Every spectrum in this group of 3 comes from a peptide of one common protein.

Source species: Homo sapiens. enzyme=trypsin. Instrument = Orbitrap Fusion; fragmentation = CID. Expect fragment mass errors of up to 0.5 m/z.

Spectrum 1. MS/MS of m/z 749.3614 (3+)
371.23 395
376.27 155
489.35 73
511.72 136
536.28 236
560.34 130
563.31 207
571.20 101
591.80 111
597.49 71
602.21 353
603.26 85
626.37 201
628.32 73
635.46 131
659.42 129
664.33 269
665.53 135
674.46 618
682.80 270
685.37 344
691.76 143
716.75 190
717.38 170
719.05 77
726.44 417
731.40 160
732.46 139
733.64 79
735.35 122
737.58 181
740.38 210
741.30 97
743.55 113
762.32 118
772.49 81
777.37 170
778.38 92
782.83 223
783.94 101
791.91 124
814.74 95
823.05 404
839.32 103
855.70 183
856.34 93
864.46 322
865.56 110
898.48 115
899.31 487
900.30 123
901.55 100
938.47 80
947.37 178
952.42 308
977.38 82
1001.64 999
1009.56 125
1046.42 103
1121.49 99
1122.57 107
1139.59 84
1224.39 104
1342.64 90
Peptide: [TMT6plex]-PC[Carbamidomethyl]DC[Carbamidomethyl]HPEGSLSLQC[Carbamidomethyl]K[TMT6plex] (99%)
Assigned peaks: {"y1": 376.27, "y6 2+": 489.35, "y2": 536.28, "b7 2+": 563.31, "b8 2+": 591.80, "b3": 602.21, "b3 M+1": 603.26, "b9 2+": 635.46, "y3": 664.33, "y3 M+1": 665.53, "y10 2+": 674.46, "b10-H2O 2+": 682.80, "b10 2+": 691.76, "b11-H2O 2+": 726.44, "b11 2+": 735.35, "b4": 762.32, "y4": 777.37, "y4 M+1": 778.38, "b12-H2O 2+": 782.83, "b12 2+": 791.91, "y12 2+": 823.05, "b13 2+": 856.34, "y5": 864.46, "y5 M+1": 865.56, "b5": 899.31, "b5 M+1": 900.30, "y8": 1121.49}

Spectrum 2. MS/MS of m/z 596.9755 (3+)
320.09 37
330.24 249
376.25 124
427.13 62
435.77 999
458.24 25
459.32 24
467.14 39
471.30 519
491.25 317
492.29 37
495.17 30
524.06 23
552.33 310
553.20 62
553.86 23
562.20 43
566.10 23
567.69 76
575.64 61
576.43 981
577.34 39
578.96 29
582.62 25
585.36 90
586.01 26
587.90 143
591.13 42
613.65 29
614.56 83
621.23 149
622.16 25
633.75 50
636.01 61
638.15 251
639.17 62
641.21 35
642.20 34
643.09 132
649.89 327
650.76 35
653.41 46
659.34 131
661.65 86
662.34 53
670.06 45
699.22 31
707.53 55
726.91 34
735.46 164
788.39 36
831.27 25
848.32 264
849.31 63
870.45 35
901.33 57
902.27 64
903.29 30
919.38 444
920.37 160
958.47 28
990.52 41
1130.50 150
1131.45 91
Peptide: DGFFGNPLAPNPADK[TMT6plex] (99%)
Assigned peaks: {"b3": 320.09, "y4 2+": 330.24, "y1": 376.25, "y6 2+": 435.77, "b4": 467.14, "y7 2+": 471.30, "y2": 491.25, "y2 M+1": 492.29, "y3": 562.20, "y9 2+": 576.43, "b12 2+": 614.56, "b6-NH3": 621.23, "b6-NH3 M+1": 622.16, "b6": 638.15, "b6 M+1": 639.17, "b13 2+": 649.89, "y4": 659.34, "y11 2+": 661.65, "y12 2+": 735.46, "b8": 848.32, "b8 M+1": 849.31, "y6": 870.45, "b9-H2O": 901.33, "b9": 919.38, "b9 M+1": 920.37, "b11": 1130.50, "b11 M+1": 1131.45}

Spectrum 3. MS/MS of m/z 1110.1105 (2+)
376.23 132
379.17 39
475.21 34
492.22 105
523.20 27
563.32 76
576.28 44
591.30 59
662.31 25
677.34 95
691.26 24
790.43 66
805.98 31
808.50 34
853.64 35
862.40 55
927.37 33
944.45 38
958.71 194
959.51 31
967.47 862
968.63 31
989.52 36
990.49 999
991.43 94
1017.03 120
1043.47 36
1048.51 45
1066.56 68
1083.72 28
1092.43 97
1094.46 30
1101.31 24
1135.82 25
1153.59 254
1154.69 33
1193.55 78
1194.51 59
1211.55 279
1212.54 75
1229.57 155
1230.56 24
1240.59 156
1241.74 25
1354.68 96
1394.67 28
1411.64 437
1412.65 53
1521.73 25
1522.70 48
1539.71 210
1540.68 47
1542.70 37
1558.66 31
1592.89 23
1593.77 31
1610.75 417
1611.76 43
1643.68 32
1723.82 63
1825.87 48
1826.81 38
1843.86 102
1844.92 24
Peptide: VSVPLIAQGNSYPSETTVK[TMT6plex] (99%)
Assigned peaks: {"y1": 376.23, "y2": 475.21, "y3": 576.28, "b6-H2O": 591.30, "b7-H2O": 662.31, "y4": 677.34, "b8-H2O": 790.43, "y13 2+": 805.98, "b8": 808.50, "y14 2+": 862.40, "y16-H2O 2+": 958.71, "y16 2+": 967.47, "y7": 990.49, "y7 M+1": 991.43, "y17 2+": 1017.03, "b11-H2O": 1048.51, "b11": 1066.56, "y8": 1153.59, "y8 M+1": 1154.69, "b12-H2O": 1211.55, "b12": 1229.57, "b12 M+1": 1230.56, "y9": 1240.59, "y9 M+1": 1241.74, "y10": 1354.68, "y11-NH3": 1394.67, "y11": 1411.64, "y11 M+1": 1412.65, "y12-H2O": 1521.73, "y12-NH3": 1522.70, "y12": 1539.71, "y12 M+1": 1540.68, "b15": 1542.70, "y13-H2O": 1592.89, "y13-NH3": 1593.77, "y13": 1610.75, "y13 M+1": 1611.76, "b16": 1643.68, "y14": 1723.82, "b18-H2O": 1825.87, "b18": 1843.86, "b18 M+1": 1844.92}

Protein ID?
Laminin subunit gamma-1 (LAMC1, P11047).